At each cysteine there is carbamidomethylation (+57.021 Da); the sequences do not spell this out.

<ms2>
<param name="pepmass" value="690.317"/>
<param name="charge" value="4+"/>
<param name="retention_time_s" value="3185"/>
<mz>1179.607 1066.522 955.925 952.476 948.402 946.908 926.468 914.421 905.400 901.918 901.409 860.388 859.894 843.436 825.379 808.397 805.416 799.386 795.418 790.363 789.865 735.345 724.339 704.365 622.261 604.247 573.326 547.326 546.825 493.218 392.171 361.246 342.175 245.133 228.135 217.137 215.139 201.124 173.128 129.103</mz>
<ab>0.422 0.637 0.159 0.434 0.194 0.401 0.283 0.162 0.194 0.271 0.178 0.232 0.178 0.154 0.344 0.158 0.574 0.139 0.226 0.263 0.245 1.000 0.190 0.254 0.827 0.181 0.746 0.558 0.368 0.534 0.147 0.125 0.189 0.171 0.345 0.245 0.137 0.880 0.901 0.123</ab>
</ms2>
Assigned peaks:
| m/z | ion |
|---|---|
| 217.137 | a2 |
| 245.133 | b2 |
| 392.171 | y3 |
| 493.218 | y4 |
| 604.247 | y5-H2O |
| 622.261 | y5 |
| 724.339 | b12++ |
| 735.345 | y6 |
| 789.865 | b13++ |
| 790.363 | b13++ isotope |
| 825.379 | b14++ |
| 905.400 | b15++ |
| 914.421 | y15++ |
| 946.908 | b16-H2O++ |
| 955.925 | b16++ |
Interpretation: MLLSDFSHHHIEMACTLLETCGR
Match confidence: 99%
Modified residues: only the fixed ones | Monoisotopic mass: 2757.2495 Da | Intensity explained: 37% | Cleavages seen: 11 of 22 | Protein match: Regulator of nonsense transcripts 2 (UPF2, Q9HAU5) | Taxon: Homo sapiens | Neutral mass: 2757.239 Da | Order taken from the database: M1-L2, L3-H8, H9-E12, C21-R23

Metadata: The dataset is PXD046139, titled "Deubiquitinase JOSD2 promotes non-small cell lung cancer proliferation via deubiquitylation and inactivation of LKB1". organism=Homo sapiens. Sample details: material: cell lysate affinity pull-down. Protease used: trypsin. Fragmentation was carried out by HCD, with Q Exactive Plus as the instrument.